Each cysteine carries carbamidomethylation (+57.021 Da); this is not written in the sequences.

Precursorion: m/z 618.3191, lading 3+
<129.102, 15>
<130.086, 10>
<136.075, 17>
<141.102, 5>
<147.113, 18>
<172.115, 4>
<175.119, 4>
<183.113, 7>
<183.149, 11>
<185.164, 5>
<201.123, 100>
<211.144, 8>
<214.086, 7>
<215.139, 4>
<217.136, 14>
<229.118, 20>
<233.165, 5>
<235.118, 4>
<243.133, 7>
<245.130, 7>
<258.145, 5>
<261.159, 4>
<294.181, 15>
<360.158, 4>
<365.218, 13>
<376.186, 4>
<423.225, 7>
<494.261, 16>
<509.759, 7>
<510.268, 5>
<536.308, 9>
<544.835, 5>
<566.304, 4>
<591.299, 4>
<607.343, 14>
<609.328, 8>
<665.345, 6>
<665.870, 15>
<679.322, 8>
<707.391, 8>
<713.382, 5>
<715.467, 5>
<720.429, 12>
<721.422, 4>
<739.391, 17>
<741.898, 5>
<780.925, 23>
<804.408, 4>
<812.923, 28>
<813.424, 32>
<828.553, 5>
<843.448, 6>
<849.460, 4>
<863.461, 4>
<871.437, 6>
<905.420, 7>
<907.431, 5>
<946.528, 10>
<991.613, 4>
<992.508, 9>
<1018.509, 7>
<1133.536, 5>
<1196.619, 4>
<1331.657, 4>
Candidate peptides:
1. DLFM[Oxidation]LRDPELIEAFK | high
Chemical formula: C85H133N19O25S | Monoisotopic mass: 1851.9441 Da | Mass error: -4.6 ppm | Matched intensity: 65% | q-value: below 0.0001 | Order not shown by the fragments: D1-L2, R6-D7, P8-E9
Annotation: y1-H2O (129.102), y1-NH3 (130.086), y1 (147.113), y3++ (183.113), a2 (201.123), EL-CO internal (215.139), b2 (229.118), LF-CO internal (233.165), EL internal (243.133), LF internal (261.159), y2 (294.181), y3 (365.218), b3 (376.186), y4 (494.261), y5 (607.343), y10++ (609.328), y11++ (665.870), y12-CH4SO++ (707.391), y6 (720.429), y12++ (739.391), y13-CH4SO++ (780.925), y13-NH3++ (804.408), y13++ (812.923), y13++ isotope (813.424), b7 (907.431), y8 (946.528), b9 (1133.536)

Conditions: This one is from Nasonia vitripennis. The sample was digested using trypsin. Instrument = Q Exactive HF.